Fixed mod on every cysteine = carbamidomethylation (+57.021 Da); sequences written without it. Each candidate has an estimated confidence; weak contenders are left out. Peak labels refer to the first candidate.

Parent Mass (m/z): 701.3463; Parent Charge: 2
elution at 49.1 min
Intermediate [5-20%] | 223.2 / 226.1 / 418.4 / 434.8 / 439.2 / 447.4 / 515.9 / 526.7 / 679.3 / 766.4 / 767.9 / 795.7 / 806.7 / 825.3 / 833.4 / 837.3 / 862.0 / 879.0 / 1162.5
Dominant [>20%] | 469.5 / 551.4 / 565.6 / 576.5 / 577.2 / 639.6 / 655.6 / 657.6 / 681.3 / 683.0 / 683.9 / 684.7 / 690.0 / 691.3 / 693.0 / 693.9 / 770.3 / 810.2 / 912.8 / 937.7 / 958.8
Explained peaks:
y3+	418.4
y4+	565.6
y6+	806.7
y7+	937.7
y7++	469.5
y9++	576.5
b4-H2O+	447.4
a2+	223.2
Leading candidate: SYVDMLKFQDR, probability 0.99
Modified residues: none; Formula: C62H96N16O19S; Theoretical neutral mass: 1400.6758 Da; Precursor mass error: +1.6 ppm; Intensity explained: 18%; Cleavages seen: 5 of 10; Precursor neutral mass: 1400.678 Da

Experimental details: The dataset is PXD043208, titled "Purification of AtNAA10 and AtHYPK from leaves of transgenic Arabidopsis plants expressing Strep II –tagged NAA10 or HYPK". The sample was obtained from Arabidopsis thaliana. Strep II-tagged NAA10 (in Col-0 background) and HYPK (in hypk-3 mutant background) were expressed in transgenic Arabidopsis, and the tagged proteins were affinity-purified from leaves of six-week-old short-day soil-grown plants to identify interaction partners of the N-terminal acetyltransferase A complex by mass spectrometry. Recorded for this sample: material: leaf; time: 6 weeks after germination; medium: soil, short-day; extract: Strep-Tactin XT affinity pull-down eluate. The protease here was trypsin. The instrument in this experiment was Q Exactive HF; ions were fragmented by CID. Low-resolution MS/MS; allow 0.5 m/z on fragment masses.